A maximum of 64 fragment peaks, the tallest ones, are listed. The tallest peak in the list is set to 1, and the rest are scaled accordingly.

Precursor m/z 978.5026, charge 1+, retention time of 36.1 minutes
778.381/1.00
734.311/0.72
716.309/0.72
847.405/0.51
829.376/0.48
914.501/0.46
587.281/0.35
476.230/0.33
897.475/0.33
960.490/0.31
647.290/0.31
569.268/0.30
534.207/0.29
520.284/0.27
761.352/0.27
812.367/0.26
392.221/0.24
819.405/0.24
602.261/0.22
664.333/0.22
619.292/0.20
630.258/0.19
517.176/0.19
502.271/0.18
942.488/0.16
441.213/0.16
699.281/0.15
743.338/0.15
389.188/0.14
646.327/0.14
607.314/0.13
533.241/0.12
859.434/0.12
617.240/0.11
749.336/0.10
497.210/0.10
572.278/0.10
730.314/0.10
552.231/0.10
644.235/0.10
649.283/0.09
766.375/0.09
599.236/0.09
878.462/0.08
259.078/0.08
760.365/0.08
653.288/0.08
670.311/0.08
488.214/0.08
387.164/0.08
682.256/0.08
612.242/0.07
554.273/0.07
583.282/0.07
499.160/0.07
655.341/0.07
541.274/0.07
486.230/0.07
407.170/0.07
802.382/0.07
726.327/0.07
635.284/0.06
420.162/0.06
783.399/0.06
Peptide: TVNGSQM(ox)LL
Estimated confidence: confident
Lower-ranked matches: none close
Monoisotopic mass: 977.4852 Da
Intensity explained: 59%
Cleavages seen: 7 of 8
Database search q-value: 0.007
From protein: Growth/differentiation factor 15 (GDF15, Q99988)
Residues: 8-16
Organism: Homo sapiens
Neutral mass: 977.495 Da
Residues the ladder does not order: T1-V2
Fragment matches:
392.221 y3 +M(ox)LL
520.284 y4 +Q
607.314 y5 +S
664.333 y6 +G
778.381 y7 +N
587.281 b6
734.311 b7 +M(ox)
847.405 b8 +L
502.271 y4-H2O
646.327 y6-H2O
760.365 y7-H2O
761.352 y7-NH3
859.434 y8-H2O
441.213 b5-H2O
569.268 b6-H2O
670.311 b7-CH4SO
716.309 b7-H2O
783.399 b8-CH4SO
829.376 b8-H2O
819.405 a8
914.501 precursor-CH4SO
960.490 precursor-H2O
387.164 NGSQ internal
389.188 QM(ox)L internal
420.162 GSQM(ox) internal

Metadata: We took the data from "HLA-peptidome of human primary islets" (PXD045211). Sample from Homo sapiens. The sample: material: pancreatic islets; clinical group: non-diabetic donor; treatment: none (untreated); extract: HLA class I-bound peptides (W6/32 immunoprecipitation). Enzyme: none (no digestion step). Which instrument? timsTOF SCP.